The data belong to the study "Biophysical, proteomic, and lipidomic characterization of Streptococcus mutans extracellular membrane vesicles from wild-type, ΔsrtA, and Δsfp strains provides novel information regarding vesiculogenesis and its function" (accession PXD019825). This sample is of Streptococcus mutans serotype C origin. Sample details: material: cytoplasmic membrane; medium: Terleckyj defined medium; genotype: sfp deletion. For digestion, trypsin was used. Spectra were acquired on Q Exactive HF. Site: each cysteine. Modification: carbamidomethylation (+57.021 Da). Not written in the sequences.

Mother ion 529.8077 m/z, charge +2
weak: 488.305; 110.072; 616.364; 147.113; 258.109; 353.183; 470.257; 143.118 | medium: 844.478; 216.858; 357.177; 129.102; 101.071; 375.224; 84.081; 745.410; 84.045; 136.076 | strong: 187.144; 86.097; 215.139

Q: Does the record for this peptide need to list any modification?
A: No, nothing to report.

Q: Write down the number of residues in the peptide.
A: The peptide has 9 residues.

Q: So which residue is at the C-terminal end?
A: Lysine, i.e. K.

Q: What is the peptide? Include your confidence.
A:
1) TLVEQILDK, probability 0.99

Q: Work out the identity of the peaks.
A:
84.045 → imm. E-H2O
84.081 → imm. K-NH3
86.097 → imm. L/I
101.071 → imm. Q
129.102 → y1-H2O
147.113 → y1
187.144 → a2
215.139 → b2
258.109 → internal EQ
357.177 → internal VEQ
375.224 → y3
488.305 → y4
616.364 → y5
745.410 → y6
844.478 → y7

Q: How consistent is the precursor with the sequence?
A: Compared with the calculated m/z (529.8082), the error amounts to -1.0 ppm.